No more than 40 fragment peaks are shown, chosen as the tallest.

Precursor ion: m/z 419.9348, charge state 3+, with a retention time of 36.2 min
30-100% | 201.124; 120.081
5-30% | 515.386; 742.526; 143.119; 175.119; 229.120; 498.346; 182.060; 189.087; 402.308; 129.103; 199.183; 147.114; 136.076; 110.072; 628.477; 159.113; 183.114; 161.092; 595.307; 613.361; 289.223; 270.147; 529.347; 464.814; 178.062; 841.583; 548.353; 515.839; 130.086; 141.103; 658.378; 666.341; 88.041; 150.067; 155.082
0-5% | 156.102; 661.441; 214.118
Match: DLTSVNILLK[Methyl]K (0.90)
Modified residues: methylation on K10; Explained intensity: 53%; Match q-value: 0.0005; Measured neutral mass: 1256.783 Da; Stretches of unproven order: D1-L2
Ion assignments:
88.04: a1
129.10: y1-H2O
130.09: y1-NH3
147.11: y1
161.09: int(TS-CO)
189.09: int(TS)
201.12: a2
214.12: int(VN)
229.12: b2
289.22: y2
402.31: y3
464.81: y8++
515.39: y4
628.48: y5
742.53: y6
841.58: y7

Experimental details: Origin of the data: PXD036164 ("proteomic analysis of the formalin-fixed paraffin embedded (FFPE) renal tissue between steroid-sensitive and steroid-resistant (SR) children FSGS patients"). Organism of origin: Homo sapiens. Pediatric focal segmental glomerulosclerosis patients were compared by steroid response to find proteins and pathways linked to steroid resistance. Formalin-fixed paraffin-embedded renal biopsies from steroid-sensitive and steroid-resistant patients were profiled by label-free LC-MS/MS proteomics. Experimental condition: material: kidney biopsy, formalin-fixed paraffin-embedded; clinical group: focal segmental glomerulosclerosis (children). The sample was digested using trypsin. These are HCD spectra acquired on Q Exactive HF.